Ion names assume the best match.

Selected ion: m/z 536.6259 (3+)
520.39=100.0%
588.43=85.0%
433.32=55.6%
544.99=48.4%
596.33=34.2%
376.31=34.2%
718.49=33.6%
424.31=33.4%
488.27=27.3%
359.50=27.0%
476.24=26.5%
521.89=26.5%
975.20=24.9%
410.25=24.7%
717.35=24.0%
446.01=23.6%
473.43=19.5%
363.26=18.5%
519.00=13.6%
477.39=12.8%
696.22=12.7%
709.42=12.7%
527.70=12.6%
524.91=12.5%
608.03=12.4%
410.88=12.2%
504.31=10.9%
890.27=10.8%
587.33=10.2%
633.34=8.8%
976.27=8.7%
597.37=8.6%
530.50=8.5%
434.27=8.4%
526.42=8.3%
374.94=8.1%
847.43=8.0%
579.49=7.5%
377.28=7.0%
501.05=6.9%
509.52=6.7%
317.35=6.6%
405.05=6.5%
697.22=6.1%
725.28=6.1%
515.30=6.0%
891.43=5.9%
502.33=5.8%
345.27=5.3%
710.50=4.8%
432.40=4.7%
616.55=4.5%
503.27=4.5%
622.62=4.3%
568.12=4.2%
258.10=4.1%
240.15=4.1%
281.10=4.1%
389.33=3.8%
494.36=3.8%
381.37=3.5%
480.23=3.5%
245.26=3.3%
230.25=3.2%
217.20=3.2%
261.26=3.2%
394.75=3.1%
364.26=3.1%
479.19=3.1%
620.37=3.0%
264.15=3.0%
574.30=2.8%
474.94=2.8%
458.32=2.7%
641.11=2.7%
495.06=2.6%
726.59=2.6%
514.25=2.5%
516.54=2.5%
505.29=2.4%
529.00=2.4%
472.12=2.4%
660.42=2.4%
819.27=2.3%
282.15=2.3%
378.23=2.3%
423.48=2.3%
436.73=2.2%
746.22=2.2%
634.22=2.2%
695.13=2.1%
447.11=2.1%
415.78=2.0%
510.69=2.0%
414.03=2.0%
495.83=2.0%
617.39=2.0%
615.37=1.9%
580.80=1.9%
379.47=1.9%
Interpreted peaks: 376.31 is y1 +K[+229.1629] | 433.32 is y2 +G | 520.39 is y3 +S | 381.37 is y5++ +QI | 446.01 is y6++ +E | 587.33 is b3 +[+229.1629]-NGW | 718.49 is b4 +M | 847.43 is b5 +E | 424.31 is b5++ | 488.27 is b6++ +Q | 544.99 is b7++ +I | 588.43 is b8++ +S | 608.03 is b9-H2O++ | 377.28 is y1 iso1 | 434.27 is y2 iso1
Match: [+229.1629]-NGWMEQISGK[+229.1629] (confident, 99%)
Modifications: a TMT 6/10/11-plex tag on the N-terminus and a TMT 6/10/11-plex tag on K10
Share of listed intensity explained: 45%
Backbone bonds with an ion: 7 of 9
Species: Homo sapiens

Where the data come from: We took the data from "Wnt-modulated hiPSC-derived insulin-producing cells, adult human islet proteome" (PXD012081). This sample is of Homo sapiens origin. Recorded for this sample: run type: fraction series; material: hiPSC-derived pancreatic endocrine cells and adult pancreatic islets (mixed in TMT pool); extract: basic pH reversed-phase peptide fraction. Protein cleavage by trypsin. Mass spectrometer: Orbitrap Fusion. Fragmentation method: CID. Fragment masses are of low resolution, good to about 0.5 m/z.